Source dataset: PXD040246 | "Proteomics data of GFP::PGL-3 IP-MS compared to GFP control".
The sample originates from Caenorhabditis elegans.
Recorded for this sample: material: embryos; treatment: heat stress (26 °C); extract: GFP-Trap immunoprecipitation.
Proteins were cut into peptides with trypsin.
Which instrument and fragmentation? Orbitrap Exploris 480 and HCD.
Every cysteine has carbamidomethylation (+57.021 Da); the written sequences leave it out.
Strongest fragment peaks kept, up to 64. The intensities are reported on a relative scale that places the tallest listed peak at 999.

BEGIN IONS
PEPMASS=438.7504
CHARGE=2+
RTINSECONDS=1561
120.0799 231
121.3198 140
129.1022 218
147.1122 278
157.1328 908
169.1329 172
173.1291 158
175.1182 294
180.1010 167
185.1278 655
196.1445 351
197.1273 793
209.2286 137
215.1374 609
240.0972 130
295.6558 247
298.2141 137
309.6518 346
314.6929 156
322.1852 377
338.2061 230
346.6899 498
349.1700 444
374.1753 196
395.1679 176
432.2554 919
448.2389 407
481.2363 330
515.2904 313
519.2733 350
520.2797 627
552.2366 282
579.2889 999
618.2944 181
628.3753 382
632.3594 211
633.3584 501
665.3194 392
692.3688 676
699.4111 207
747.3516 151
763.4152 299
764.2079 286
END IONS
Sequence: LAIM[+15.9949]GVTR (good)
Theoretical neutral mass: 875.4899 Da; Precursor mass error: -4.1 ppm; Share of listed intensity explained: 41%; Neutral mass: 875.486 Da
Fragment ions: a2 (157.1328), y1 (175.1182), b2 (185.1278), b3 (298.2141), y6-CH4SO 2+ (314.6929), y6 2+ (346.6899), y4 (432.2554), y5-CH4SO (515.2904), y5 (579.2889), y6-CH4SO (628.3753), y6 (692.3688), y7-CH4SO (699.4111), y7 (763.4152)